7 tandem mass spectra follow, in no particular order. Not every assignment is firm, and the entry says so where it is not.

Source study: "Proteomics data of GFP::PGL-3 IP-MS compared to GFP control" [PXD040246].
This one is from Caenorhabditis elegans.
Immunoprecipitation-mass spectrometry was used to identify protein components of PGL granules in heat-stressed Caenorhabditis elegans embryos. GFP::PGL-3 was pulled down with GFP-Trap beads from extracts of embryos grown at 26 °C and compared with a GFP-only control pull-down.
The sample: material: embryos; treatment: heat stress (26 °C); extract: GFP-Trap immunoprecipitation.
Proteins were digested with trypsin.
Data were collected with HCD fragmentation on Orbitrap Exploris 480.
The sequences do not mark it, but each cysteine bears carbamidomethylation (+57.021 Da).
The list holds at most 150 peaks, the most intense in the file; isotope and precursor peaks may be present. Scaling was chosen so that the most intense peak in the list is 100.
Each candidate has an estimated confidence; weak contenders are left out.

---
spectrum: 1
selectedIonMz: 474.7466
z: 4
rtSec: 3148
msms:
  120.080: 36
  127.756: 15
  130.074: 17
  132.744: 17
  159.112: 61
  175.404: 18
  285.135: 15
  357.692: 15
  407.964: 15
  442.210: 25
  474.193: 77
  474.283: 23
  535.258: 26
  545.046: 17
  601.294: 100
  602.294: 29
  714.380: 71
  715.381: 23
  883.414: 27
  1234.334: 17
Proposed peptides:
#1 RLESDLLSVFM[Oxidation]FHGTK 90%
Annotated peaks: 120.080 = imm F, 285.135 = internal FH, 357.692 = b_6(2+), 442.210 = y_7(2+), 535.258 = y_9(2+), 601.294 = b_5, 602.294 = b_5+i, 714.380 = b_6, 715.381 = b_6+i, 883.414 = y_7

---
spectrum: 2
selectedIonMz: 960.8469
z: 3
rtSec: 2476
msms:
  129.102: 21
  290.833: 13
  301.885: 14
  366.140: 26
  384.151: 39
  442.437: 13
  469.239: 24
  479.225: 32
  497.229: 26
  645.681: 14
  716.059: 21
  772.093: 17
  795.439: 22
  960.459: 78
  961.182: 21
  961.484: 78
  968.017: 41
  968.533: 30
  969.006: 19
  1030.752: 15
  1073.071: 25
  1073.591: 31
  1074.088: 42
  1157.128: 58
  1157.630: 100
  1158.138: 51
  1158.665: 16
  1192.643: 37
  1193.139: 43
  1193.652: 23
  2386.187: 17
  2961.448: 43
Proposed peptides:
#1 [Gln->pyro-Glu]-QGNTIAPAPLPVGKPLTQHAVDTSAQSAK 60%
#2 something else 40%
Annotated peaks: 129.102 = y_1-H2O, 366.140 = b_4-H2O, 384.151 = b_4, 469.239 = a_5, 479.225 = b_5-H2O, 497.229 = b_5, 968.017 = y_19(2+), 1073.071 = y_21(2+), 1157.128 = y_23(2+), 1157.630 = y_23(2+)+i, 1158.138 = y_23(2+)+2i, 1192.643 = y_24(2+), 1193.139 = y_24(2+)+i

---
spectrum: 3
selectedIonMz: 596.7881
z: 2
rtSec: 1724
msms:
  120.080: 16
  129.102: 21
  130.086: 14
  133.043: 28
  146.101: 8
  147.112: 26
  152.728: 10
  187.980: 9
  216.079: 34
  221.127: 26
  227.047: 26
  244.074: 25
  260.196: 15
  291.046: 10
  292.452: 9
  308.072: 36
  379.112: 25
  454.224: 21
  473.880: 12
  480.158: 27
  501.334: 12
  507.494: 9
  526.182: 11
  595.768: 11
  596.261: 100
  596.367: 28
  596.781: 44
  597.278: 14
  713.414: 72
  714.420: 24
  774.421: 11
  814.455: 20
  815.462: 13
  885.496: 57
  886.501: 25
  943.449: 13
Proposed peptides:
#1 CM[Oxidation]ATPDLQIK 99%
Annotated peaks: 129.102 = y_1-H2O, 130.086 = y_1-NH3, 133.043 = a_1, 147.112 = y_1, 244.074 = b_2-CH4SO, 260.196 = y_2, 308.072 = b_2, 379.112 = b_3, 454.224 = internal PDLQ, 480.158 = b_4, 501.334 = y_4, 713.414 = y_6, 714.420 = y_6+i, 814.455 = y_7, 815.462 = y_7+i, 885.496 = y_8, 886.501 = y_8+i

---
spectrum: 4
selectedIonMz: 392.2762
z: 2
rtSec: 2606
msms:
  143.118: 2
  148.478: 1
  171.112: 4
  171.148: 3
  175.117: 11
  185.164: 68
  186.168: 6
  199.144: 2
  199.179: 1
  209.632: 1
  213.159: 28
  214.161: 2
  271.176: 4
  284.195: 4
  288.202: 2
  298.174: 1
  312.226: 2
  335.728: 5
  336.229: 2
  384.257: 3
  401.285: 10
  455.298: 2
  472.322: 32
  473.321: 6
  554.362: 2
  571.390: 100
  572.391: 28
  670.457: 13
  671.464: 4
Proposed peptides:
#1 LVVALLR 99%
Annotated peaks: 143.118 = internal VA-CO, 171.112 = internal VA, 171.148 = internal VV-CO, 175.117 = y_1, 185.164 = a_2, 186.168 = a_2+i, 199.144 = internal VV, 213.159 = b_2, 214.161 = b_2+i, 271.176 = y_2-NH3, 284.195 = internal VAL, 288.202 = y_2, 312.226 = b_3, 335.728 = y_6(2+), 336.229 = y_6(2+)+i, 384.257 = y_3-NH3, 401.285 = y_3, 455.298 = y_4-NH3, 472.322 = y_4, 473.321 = y_4+i, 554.362 = y_5-NH3, 571.390 = y_5, 572.391 = y_5+i, 670.457 = y_6, 671.464 = y_6+i

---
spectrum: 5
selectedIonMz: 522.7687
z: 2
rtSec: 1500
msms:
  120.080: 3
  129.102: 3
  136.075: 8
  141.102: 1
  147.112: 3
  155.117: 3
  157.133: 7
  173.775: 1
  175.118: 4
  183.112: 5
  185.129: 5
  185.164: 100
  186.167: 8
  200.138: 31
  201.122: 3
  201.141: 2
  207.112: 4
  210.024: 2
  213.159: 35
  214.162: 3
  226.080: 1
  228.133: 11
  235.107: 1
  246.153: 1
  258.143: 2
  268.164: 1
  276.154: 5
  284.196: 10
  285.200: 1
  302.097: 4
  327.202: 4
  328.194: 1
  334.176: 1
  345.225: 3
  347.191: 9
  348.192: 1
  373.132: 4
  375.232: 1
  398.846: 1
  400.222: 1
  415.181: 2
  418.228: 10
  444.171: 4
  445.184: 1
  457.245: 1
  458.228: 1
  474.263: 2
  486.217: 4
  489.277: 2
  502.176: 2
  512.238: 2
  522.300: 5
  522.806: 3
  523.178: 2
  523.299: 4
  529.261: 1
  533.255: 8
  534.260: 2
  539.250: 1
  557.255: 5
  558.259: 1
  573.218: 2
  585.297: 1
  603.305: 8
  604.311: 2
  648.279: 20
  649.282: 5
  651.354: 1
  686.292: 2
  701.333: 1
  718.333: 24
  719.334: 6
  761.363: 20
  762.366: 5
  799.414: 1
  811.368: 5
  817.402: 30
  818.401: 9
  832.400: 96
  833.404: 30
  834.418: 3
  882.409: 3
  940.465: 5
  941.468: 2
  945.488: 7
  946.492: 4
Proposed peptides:
#1 NLVDEEVAR 99%
Annotated peaks: 175.118 = y_1, 200.138 = a_2, 201.141 = a_2+i, 228.133 = b_2, 246.153 = y_2, 327.202 = b_3, 328.194 = y_3-NH3, 345.225 = y_3, 474.263 = y_4, 585.297 = y_5-H2O, 603.305 = y_5, 604.311 = y_5+i, 718.333 = y_6, 719.334 = y_6+i, 817.402 = y_7, 818.401 = y_7+i

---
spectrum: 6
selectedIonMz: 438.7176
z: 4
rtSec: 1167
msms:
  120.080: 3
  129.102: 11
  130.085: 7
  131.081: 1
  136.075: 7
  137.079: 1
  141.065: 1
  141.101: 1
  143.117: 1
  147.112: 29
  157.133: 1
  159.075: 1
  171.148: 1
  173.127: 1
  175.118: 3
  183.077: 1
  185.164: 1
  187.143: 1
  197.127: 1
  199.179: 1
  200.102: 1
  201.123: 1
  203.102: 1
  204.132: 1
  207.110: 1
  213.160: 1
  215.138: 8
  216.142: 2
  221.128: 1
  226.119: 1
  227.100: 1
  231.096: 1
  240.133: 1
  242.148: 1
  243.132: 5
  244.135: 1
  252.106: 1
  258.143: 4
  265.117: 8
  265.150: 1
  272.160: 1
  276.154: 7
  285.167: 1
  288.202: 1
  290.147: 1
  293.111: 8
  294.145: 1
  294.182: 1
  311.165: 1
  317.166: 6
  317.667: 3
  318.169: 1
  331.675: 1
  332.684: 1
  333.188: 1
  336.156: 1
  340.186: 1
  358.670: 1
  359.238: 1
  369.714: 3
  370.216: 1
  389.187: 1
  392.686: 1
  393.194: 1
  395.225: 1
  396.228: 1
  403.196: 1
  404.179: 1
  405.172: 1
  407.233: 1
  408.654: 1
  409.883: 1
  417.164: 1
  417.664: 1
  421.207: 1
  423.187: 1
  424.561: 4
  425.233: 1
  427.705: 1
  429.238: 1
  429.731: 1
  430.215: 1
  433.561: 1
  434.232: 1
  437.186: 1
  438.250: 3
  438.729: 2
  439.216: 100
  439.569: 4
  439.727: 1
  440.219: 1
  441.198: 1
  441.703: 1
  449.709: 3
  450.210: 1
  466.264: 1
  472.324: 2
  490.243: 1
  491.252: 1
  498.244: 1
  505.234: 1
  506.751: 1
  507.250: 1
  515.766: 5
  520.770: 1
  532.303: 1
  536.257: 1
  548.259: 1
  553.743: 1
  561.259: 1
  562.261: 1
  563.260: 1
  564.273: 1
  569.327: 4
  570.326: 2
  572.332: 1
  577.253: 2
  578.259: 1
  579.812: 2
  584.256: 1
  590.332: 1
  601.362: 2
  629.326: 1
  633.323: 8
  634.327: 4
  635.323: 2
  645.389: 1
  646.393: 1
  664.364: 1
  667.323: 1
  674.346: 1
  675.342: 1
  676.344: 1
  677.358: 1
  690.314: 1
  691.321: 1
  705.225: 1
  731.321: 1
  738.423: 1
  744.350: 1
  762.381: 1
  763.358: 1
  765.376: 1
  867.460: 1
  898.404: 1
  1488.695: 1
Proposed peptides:
#1 KQNFHENPQYATFK 99%
Annotated peaks: 120.080 = b_2-H2O(2+), 129.102 = y_1-H2O, 130.085 = y_1-NH3, 136.075 = imm Y, 137.079 = imm Y+i, 147.112 = y_1, 240.133 = b_2-NH3, 294.182 = y_2, 336.156 = internal YAT, 392.686 = b_6(2+), 395.225 = y_3, 396.228 = y_3+i, 441.198 = b_7-NH3(2+), 441.703 = b_7-NH3(2+)+i, 449.709 = b_7(2+), 450.210 = b_7(2+)+i, 466.264 = y_4, 498.244 = b_8(2+), 553.743 = b_9-NH3(2+), 562.261 = b_9(2+), 629.326 = y_5, 898.404 = b_7

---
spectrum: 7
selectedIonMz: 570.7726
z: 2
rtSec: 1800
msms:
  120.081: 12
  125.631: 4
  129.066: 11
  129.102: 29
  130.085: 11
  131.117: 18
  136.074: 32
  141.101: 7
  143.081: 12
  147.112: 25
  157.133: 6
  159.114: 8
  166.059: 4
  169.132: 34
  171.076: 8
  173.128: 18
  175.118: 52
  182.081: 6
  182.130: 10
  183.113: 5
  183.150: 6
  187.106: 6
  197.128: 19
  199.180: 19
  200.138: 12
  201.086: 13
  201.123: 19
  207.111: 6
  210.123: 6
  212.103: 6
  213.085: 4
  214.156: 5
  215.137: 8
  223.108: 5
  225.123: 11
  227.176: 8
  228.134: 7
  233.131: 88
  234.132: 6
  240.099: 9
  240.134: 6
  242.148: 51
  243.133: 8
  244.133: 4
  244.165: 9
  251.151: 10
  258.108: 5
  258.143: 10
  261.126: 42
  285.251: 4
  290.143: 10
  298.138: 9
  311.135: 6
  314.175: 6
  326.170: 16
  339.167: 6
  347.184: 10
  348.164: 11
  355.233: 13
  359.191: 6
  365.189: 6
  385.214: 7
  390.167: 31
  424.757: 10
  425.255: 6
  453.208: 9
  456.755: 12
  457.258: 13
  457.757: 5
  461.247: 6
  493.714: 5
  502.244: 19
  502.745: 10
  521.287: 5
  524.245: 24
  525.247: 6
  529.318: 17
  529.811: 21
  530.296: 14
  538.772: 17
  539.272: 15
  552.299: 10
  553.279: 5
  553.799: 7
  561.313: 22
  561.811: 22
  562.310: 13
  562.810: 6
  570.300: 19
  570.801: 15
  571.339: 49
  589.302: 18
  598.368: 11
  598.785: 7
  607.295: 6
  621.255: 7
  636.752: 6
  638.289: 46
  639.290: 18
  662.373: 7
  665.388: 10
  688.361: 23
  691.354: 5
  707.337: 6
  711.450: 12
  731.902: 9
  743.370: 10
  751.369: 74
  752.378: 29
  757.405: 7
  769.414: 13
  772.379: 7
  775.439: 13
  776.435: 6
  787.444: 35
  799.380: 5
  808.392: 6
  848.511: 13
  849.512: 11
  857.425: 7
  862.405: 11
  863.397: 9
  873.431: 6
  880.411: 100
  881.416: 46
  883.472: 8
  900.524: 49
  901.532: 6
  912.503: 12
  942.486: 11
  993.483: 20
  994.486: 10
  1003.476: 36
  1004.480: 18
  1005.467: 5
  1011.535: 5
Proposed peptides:
#1 M[Oxidation]LELNAYDR 99%
Annotated peaks: 136.074 = imm Y, 175.118 = y_1, 197.128 = b_2-CH4SO, 233.131 = a_2, 234.132 = a_2+i, 261.126 = b_2, 290.143 = y_2, 311.135 = y_5-NH3(2+), 326.170 = b_3-CH4SO, 390.167 = b_3, 453.208 = y_3, 524.245 = y_4, 525.247 = y_4+i, 538.772 = p-CH4SO(2+), 539.272 = p-CH4SO(2+)+i, 621.255 = y_5-NH3, 638.289 = y_5, 639.290 = y_5+i, 751.369 = y_6, 752.378 = y_6+i, 862.405 = y_7-H2O, 880.411 = y_7, 881.416 = y_7+i, 993.483 = y_8, 994.486 = y_8+i